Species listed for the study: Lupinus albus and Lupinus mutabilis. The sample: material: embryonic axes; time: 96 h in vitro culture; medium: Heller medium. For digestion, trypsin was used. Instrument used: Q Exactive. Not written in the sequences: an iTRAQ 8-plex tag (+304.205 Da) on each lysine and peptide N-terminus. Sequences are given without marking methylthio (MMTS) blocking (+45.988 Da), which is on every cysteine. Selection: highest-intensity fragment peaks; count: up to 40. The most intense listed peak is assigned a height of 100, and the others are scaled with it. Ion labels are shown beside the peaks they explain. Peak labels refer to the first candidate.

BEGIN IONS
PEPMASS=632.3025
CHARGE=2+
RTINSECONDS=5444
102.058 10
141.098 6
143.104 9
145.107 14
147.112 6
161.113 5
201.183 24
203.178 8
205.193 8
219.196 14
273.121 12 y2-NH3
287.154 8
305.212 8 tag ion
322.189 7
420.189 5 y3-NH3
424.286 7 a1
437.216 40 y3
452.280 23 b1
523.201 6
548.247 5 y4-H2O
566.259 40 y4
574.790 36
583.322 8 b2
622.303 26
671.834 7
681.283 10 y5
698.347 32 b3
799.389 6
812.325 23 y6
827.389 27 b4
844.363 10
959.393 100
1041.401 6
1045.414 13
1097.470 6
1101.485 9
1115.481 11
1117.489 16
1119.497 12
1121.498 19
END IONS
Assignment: FMDEFRD, near certain, 98%
Modified residues: only the fixed ones | Formula: C49[13C]7H82N13[15N]O17S | Calculated mass: 1262.5908 Da | Share of listed intensity explained: 37% | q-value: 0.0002 | Measured neutral mass: 1262.590 Da